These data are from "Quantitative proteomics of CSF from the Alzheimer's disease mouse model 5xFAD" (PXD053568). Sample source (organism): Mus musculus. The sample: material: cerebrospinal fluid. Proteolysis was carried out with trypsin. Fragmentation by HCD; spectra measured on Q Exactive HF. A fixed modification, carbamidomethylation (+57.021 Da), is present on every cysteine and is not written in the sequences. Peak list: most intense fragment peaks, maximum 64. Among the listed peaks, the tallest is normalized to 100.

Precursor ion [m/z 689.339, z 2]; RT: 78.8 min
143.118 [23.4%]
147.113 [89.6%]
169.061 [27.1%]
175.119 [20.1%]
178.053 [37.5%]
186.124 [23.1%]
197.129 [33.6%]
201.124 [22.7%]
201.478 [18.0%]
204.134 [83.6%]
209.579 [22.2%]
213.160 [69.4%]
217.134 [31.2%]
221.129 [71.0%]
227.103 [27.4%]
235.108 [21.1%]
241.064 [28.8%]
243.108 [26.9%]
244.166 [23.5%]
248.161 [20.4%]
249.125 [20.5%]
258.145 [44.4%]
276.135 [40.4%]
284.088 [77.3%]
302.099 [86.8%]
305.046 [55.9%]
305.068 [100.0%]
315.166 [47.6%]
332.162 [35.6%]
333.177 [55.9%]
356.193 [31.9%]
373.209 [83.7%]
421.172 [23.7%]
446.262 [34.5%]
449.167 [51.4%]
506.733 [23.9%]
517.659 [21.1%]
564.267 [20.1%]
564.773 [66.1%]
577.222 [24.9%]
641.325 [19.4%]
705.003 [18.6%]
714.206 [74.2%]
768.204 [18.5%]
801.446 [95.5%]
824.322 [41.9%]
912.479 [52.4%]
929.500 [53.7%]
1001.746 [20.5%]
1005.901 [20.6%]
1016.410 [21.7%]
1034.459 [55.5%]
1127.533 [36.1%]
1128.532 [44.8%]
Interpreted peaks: 801.45 is y7, 147.11 is y1, 302.10 is b3, 204.13 is y2, 284.09 is b3-H2O, 333.18 is y3, 929.50 is y8, 912.48 is y8-NH3, 449.17 is b4, 315.17 is y3-H2O, 446.26 is y4, 356.19 is int QLN, 169.06 is b2-H2O, 577.22 is b5, 421.17 is a4, 186.12 is y2-H2O
Best candidate: (fo)-GTDFQLNQLEGK [probable]
Elemental formula: C59H92N16O22 | Backbone bonds with an ion: 7 of 11 | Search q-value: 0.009 | Measured neutral mass: 1376.663 Da | Order not fixed by the main ion series: G1-D3, L6-Q8